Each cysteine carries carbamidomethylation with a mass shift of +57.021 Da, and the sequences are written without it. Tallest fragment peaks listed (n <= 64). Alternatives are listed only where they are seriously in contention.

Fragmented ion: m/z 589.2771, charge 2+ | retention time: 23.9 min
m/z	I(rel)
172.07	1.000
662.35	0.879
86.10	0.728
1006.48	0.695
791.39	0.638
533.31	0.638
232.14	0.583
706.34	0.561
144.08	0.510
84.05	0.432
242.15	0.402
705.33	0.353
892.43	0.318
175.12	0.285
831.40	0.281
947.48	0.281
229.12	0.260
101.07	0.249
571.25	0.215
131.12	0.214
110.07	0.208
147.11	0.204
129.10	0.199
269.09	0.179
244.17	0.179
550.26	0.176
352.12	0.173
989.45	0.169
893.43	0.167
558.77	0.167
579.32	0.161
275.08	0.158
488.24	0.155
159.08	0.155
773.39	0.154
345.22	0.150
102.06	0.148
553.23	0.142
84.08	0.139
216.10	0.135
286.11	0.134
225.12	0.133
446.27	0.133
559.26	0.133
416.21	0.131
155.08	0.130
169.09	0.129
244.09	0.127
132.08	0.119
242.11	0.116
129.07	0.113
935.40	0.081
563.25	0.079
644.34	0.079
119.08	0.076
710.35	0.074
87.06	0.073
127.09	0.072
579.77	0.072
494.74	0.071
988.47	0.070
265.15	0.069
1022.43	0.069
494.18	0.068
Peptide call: (+43.01)-QNTEESTIGR 99%
PTMs: carbamylation on the N-terminus | Elemental formula: C45H76N16O21 | Theoretical neutral mass: 1176.5371 Da | Intensity explained: 55% | Observed mass: 1176.540 Da
Fragment annotation:
84.05 E-H2O immonium
86.10 L/I immonium
87.06 N immonium
101.07 Q immonium
102.06 E immonium
144.08 a1
172.07 b1
175.12 y1
216.10 int(NT)
232.14 y2
269.09 b2-NH3
286.11 b2
345.22 y3
446.27 y4
494.74 y9-H2O++
533.31 y5
644.34 y6-H2O
662.35 y6
791.39 y7
892.43 y8
988.47 y9-H2O
989.45 y9-NH3
1006.48 y9

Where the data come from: Material from Homo sapiens was analysed. Conditions of this sample: strain: U2OS; treatment: hydroxyurea; time: 24 h; extract: His10-SUMO-2 conjugate purification (denaturing). Digested with trypsin. MS2 fragmentation method: HCD.